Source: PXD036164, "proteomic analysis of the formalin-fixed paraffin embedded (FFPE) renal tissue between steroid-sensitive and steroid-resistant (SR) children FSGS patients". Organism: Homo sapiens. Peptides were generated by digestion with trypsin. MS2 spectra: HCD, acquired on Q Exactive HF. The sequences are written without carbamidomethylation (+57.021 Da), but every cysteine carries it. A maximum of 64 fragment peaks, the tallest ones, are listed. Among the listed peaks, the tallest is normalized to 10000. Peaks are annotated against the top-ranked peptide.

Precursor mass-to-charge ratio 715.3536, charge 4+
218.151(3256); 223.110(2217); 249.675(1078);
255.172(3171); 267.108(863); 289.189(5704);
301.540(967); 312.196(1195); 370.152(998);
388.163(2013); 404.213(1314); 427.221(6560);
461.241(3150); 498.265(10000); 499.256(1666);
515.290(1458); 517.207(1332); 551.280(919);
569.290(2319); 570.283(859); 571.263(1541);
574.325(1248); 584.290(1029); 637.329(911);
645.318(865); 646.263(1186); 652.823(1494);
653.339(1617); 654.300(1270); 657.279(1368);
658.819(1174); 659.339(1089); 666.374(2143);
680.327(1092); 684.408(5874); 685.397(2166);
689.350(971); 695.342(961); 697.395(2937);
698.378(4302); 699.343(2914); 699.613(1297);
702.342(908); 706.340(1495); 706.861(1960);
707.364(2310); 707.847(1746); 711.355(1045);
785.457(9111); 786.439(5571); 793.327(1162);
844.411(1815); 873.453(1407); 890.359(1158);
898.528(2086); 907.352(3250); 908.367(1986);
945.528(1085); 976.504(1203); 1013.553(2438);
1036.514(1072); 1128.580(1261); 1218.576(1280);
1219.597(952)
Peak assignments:
249.68,y4 2+
684.41,y6
785.46,y7
898.53,y8
1013.55,y9
1128.58,y10
976.50,y17 2+
689.35,y18 3+
652.82,y22 4+
388.16,b3
517.21,b4
793.33,b6
907.35,b7
370.15,b3-H2O
223.11,a2
699.34,prec-CH4SO 4+
Leading candidate: SYHEEFNPPKEPM[+15.9949]KDDITGEPLIR
Confidence: 0.90
Mods: oxidation on M13; Elemental formula: C126H192N32O42S; Calculated mass: 2857.3593 Da; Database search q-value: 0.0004; Species: Homo sapiens